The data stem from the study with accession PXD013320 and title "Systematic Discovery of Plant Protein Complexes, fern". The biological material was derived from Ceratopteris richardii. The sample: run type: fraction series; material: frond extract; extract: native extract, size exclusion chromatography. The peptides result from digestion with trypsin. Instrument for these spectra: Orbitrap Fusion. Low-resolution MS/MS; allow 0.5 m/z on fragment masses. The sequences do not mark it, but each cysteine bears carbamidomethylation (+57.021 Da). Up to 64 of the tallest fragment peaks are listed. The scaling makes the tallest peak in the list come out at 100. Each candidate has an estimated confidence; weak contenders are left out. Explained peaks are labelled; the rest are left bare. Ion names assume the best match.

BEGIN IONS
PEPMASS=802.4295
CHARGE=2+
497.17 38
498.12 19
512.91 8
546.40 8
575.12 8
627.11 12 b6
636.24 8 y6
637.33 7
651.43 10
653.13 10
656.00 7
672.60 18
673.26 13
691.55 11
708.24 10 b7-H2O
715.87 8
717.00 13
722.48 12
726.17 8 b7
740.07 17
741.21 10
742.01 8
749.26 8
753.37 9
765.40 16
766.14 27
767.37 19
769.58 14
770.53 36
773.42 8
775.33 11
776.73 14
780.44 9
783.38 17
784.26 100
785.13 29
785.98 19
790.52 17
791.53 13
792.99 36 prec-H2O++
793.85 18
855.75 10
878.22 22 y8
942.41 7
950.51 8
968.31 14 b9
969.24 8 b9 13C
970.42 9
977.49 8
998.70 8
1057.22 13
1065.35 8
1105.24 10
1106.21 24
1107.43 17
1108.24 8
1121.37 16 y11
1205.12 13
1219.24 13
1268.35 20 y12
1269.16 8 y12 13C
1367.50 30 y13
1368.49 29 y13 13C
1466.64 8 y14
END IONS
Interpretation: HVVFGSVIEGM(ox)SVVK 0.99
Modifications: oxidation on M11 | Calculated monoisotopic mass: 1602.8440 Da | Intensity explained: 23% | Backbone bonds with an ion: 7 of 14 | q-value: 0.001 | Source protein: Peptidyl-prolyl cis-trans isomerase (KP509_01G091900, A0A8T2VLW3) | Taxon: Ceratopteris richardii | Measured neutral mass: 1602.844 Da